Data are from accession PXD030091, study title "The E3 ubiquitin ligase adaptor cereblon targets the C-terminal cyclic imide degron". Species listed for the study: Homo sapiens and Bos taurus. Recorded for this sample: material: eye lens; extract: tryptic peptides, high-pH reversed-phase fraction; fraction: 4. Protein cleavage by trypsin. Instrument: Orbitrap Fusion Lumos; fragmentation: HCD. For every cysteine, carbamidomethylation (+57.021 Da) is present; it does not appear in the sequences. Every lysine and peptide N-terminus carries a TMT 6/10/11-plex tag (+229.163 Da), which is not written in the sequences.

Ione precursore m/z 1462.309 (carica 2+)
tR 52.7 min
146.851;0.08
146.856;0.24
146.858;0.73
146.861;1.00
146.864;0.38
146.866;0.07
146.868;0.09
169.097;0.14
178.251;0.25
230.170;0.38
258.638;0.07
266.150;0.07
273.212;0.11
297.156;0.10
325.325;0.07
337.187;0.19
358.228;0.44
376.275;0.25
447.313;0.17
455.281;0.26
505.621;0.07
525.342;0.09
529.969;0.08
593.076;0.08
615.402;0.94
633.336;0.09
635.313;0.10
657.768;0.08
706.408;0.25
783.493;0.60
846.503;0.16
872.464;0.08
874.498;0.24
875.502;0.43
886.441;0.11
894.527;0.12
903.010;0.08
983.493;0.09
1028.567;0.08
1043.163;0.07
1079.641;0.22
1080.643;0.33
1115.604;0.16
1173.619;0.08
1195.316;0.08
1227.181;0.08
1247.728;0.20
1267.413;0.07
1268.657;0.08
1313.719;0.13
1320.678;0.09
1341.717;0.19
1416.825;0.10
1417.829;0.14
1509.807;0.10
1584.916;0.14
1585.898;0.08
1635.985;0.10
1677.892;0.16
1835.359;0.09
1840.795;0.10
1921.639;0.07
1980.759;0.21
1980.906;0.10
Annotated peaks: 376.275 y1 +K; 447.313 y2 +A; 615.402 y4 +PA; 783.493 y6 +PA; 1079.641 y9 +PAQ; 1247.728 y11 +PA; 358.228 b2 +AG; 455.281 b3 +P; 706.408 b6 +PPG; 874.498 b8 +PA; 1028.567 b10 +PG; 1115.604 b11 +S; 894.527 y7-NH3; 273.212 a1; 846.503 a8; 266.150 internal PAP; 297.156 internal PAQ; 337.187 internal PAPA; 230.170 intact tag
Assignment: AGPPPGPAPGSGPAPAPAPAPAQPAPAAK
Posterior probability: 90%
Other candidates: none
Matched intensity: 41% | Bond coverage: 12 of 28 | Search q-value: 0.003 | Source protein: Beta-crystallin B1 (CRYBB1, P07318) | Position in protein: 24-52 | Protein's organism: Bos taurus | Observed mass: 2922.603 Da